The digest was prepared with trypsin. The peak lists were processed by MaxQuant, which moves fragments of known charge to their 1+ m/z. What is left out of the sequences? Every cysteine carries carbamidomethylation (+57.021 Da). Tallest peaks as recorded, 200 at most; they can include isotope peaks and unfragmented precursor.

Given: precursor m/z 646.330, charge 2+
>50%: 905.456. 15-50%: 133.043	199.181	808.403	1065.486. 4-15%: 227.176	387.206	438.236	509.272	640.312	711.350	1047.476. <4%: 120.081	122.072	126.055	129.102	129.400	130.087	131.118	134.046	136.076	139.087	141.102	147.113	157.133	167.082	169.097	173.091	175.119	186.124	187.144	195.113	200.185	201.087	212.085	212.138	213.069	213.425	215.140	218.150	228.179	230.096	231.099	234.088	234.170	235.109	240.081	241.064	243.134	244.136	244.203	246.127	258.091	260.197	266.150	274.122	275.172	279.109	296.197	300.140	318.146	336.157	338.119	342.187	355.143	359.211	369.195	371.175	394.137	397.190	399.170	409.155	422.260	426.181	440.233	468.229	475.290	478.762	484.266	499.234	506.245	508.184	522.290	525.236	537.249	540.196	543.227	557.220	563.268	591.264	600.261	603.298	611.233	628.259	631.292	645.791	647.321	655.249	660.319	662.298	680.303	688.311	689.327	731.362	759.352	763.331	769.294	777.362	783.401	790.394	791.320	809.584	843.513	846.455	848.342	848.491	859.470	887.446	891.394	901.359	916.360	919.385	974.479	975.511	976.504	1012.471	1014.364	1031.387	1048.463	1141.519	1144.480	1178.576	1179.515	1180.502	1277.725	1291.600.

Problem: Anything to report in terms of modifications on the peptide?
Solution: No, nothing to report.

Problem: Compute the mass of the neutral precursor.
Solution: Take the m/z, subtract 1.00728, multiply what remains by 2, and you get 1290.645 Da.

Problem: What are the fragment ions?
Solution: y(1) at 147.113; y(2) at 218.150; y(3) at 275.172; y(4) at 438.236; y(5) at 509.272; y(6) at 640.312; y(7) at 711.350; y(8) at 808.403; y(9) at 905.456; y(10) at 1065.486; y(11) at 1178.576; b(2) at 227.176; b(3) at 387.206; y(1)-H2O at 129.102; y(1)-NH3 at 130.087; y(10)-NH3 at 1048.463; b(3)-H2O at 369.195; a(2) at 199.181; a(3) at 359.211; PA-CO internal at 141.102; PA internal at 169.097; PP internal at 195.113; CP-CO internal at 230.096; AY internal at 235.109; IC-CO internal at 246.127; CP internal at 258.091; PPA internal at 266.150; IC internal at 274.122; PAM internal at 300.140; CPP internal at 355.143; ICP internal at 371.175; PPAM internal at 397.190; CPPA internal at 426.181; ICPP internal at 468.229; PAMAYG internal at 591.264; PPAMAY internal at 631.292; imm C(cam) at 133.043; imm Y at 136.076; imm C(cam) 13C at 134.046; a(2) 13C at 200.185; b(2) 13C at 228.179; CP-CO internal 13C at 231.099

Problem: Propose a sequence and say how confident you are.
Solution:
1. IICPPAMAYGAK: 0.99

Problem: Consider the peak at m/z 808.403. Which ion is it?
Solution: That peak, m/z 808.403, is y(8): the last 8 residues (PAMAYGAK), charge 1+.

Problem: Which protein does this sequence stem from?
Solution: FK506-binding protein (LOC113503552, A0A7E5WM09, Trichoplusia ni), residues 381 to 392 (shared; other genes: 1).

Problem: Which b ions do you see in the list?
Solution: b2 and b3.

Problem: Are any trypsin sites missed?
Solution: No, none.